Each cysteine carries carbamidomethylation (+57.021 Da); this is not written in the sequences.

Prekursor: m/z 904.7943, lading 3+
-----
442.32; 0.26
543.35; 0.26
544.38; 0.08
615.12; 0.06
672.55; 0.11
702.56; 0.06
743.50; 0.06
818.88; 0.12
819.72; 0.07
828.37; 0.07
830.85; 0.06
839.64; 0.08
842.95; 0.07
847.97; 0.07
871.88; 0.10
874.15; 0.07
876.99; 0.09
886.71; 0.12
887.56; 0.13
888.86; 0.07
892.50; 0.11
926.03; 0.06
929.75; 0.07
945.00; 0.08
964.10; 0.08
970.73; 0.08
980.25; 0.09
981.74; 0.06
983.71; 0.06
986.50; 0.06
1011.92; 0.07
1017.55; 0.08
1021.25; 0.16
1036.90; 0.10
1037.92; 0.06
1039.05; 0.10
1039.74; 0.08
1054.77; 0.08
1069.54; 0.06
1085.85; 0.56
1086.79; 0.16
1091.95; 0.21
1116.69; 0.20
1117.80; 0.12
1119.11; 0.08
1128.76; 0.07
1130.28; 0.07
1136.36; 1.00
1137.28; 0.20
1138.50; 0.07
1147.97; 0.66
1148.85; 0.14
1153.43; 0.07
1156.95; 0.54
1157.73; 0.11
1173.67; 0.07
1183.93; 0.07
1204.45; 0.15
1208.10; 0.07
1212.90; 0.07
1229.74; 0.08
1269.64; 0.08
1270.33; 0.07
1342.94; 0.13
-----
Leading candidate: (+26.02)-NFIGDEPFAVLLGDDIVQAETPGLR
Confidence: leaning
Observed mass: 2711.361 Da
Peak labels: 442.32 [y4] | 543.35 [y5] | 544.38 [y5 M+1] | 672.55 [y6] | 702.56 [b6] | 743.50 [y7] | 871.88 [b16 2+ or y8] | 970.73 [y9] | 1017.55 [b9] | 1021.25 [b19 2+] | 1085.85 [b20 2+] | 1116.69 [b10] | 1117.80 [b10 M+1] | 1136.36 [b21 2+] | 1147.97 [y22-H2O 2+] | 1156.95 [y22 2+] | 1204.45 [b23-H2O 2+ or y23-H2O 2+] | 1229.74 [b11] | 1269.64 [b24 2+] | 1342.94 [b12]

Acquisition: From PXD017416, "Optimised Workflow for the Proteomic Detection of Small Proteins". Sample origin: Bacillus subtilis subsp. subtilis str. 168. Recorded for this sample: strain: 168 trp+; material: cells (intracellular proteins); extract: Arg-C digest; method: LTQ Orbitrap Elite, CID. Precursors were fragmented using CID. Fragment m/z values are accurate only to about 0.5.